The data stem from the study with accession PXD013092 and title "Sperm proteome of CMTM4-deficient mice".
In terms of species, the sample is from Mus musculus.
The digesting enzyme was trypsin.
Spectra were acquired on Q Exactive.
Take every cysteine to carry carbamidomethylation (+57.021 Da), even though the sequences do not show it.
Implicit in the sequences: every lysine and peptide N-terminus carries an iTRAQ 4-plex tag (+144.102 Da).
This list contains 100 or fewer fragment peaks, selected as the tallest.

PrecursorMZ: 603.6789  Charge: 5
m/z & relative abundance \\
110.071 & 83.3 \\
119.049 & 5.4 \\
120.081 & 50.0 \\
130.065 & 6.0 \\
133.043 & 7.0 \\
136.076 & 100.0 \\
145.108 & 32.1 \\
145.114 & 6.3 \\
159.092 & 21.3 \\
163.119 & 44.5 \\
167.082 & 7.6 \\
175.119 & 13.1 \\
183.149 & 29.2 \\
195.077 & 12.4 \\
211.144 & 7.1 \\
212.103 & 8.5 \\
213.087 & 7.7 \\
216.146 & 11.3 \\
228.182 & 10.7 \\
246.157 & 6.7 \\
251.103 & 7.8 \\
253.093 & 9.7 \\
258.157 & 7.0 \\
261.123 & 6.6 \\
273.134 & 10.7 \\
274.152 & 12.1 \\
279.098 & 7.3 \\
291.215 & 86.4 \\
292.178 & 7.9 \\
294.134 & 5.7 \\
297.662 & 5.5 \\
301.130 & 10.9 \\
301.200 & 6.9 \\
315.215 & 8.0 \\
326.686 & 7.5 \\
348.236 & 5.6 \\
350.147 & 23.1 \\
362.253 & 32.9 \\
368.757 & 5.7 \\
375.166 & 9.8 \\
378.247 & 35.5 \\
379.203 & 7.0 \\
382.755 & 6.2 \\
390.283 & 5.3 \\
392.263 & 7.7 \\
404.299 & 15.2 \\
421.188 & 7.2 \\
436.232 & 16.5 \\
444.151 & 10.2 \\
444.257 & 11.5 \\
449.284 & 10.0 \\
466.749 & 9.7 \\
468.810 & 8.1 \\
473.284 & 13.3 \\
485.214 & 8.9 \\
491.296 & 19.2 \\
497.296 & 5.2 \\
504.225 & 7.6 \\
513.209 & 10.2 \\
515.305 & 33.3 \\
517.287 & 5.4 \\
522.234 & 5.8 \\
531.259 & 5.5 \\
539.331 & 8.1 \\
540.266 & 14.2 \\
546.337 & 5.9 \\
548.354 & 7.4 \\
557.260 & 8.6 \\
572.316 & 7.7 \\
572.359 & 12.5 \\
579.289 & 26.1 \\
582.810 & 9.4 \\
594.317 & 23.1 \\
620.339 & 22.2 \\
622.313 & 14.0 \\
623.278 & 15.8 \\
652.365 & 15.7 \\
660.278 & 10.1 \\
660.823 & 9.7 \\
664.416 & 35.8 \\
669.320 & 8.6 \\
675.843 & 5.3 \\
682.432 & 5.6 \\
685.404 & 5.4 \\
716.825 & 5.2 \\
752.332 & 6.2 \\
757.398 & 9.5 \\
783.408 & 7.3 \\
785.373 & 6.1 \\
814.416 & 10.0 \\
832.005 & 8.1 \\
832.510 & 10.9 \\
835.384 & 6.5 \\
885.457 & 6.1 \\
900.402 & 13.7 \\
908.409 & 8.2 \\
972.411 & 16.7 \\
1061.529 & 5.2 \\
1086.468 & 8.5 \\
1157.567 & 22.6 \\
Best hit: EM[Oxidation]TTFSDYPIPDHYPNYMHHSK
Conf.: high
Precursor mass error: -1.2 ppm
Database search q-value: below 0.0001
Observed mass: 3013.358 Da
Fragment annotation:
ion	m/z
immonium Y	136.076
y1+	291.215
immonium H	110.071
immonium F	120.081
y2+	378.247
y3+	515.305
tag ion	145.108
int PI-CO	183.149
y8++	579.289
int PDH	350.147
y8+	1157.567
b7+	972.411
b4+	623.278
y4+	652.365
b1+	274.152
int HY	301.130
int HY-CO	273.134
int PDHY	513.209
int YPN	375.166
int DH	253.093
y9++	660.823
y12+++	557.260
int PN	212.103
b7-CH4SO+	908.409
int DY-CO	251.103
int PD	213.087
b3-H2O+	504.225
y4++	326.686
y5+	783.408
int DY	279.098
b2+	421.188
int PI	211.144
y3++	258.157
a1+	246.157
int YP	261.123
y12++	835.384
b3+	522.234
y3-H2O+	497.296